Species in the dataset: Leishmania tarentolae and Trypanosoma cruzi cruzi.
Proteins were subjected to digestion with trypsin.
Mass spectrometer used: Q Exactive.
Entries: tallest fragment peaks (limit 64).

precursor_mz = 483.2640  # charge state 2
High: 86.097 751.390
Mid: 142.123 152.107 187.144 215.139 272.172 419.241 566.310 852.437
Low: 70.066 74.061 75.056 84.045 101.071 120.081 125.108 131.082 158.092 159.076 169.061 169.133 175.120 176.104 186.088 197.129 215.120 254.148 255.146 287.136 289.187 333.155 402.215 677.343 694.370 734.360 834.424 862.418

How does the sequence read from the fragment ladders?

Taking the precursor at m/z 483.2640 with its charge of 2+, we get a neutral mass of 964.513 Da.

y ions read from the C-terminal end; the starting point is water plus a proton (19.018):
y1 175.120: +156.102 = R
y2 272.172: +97.052 = P
y3 419.241: +147.069 = F
y4 566.310: +147.069 = F
y6 751.390: +185.080 = a gap that fits A + N, or G + Q (order open)
y7 852.437: +101.047 = T
Delta (MH+ - last y): 113.08 = L/I

Partial sequence: LT[185.080]FFPR. Any L could be I.

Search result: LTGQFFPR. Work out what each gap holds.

GQ accounts for the 185.080 gap (calc. 185.080).
Peptide mass: 964.513 Da (calculated).

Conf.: secure
Fragment annotation:
175.120  y1
272.172  y2
419.241  y3
566.310  y4
751.390  y6
852.437  y7
215.139  b2
158.092  y1-NH3
255.146  y2-NH3
402.215  y3-NH3
677.343  y5-NH3
734.360  y6-NH3
834.424  y7-H2O
197.129  b2-H2O
254.148  b3-H2O
187.144  a2
131.082  internal TG-CO
159.076  internal TG
186.088  internal GQ
287.136  internal TGQ
333.155  internal GQF
70.066  immonium P
74.061  immonium T
84.045  immonium Q-NH3
86.097  immonium L/I
101.071  immonium Q
120.081  immonium F